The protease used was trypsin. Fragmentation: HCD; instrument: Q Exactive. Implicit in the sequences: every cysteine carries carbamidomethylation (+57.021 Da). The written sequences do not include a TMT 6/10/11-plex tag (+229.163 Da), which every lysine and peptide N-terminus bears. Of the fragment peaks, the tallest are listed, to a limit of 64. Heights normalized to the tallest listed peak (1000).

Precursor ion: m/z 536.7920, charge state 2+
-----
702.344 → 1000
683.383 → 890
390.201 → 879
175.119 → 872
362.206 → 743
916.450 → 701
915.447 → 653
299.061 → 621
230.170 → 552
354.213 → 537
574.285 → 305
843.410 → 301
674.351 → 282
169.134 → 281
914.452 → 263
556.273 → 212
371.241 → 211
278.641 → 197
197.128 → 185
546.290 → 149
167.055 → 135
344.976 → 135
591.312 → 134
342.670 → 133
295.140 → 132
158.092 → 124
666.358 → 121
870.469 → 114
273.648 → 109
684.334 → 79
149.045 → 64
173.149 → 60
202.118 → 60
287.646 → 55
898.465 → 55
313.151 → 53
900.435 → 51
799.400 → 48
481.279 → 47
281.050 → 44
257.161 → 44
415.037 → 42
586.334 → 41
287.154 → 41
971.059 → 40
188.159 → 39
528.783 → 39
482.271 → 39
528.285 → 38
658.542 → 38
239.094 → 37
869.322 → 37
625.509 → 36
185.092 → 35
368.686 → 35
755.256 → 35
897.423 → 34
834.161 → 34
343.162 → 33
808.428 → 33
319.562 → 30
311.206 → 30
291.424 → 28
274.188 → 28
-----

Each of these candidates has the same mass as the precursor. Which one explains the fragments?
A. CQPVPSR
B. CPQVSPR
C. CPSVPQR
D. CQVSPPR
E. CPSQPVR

Answer: E

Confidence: 99%
Peak labels: 158.092 y1-NH3, 169.134 int PV-CO, 175.119 y1, 185.092 int PS, 197.128 int PV, 230.170 tag ion, 257.161 y2-NH3, 274.188 y2, 295.140 int PSQ-H2O, 313.151 int PSQ, 354.213 y3-NH3, 362.206 a1, 371.241 y3, 390.201 b1, 482.271 y4-NH3, 546.290 a3, 556.273 b3-H2O, 574.285 b3, 586.334 y5, 666.358 y6-NH3, 674.351 a4, 683.383 y6, 684.334 b4-H2O, 702.344 b4, 799.400 b5, 870.469 a6, 898.465 b6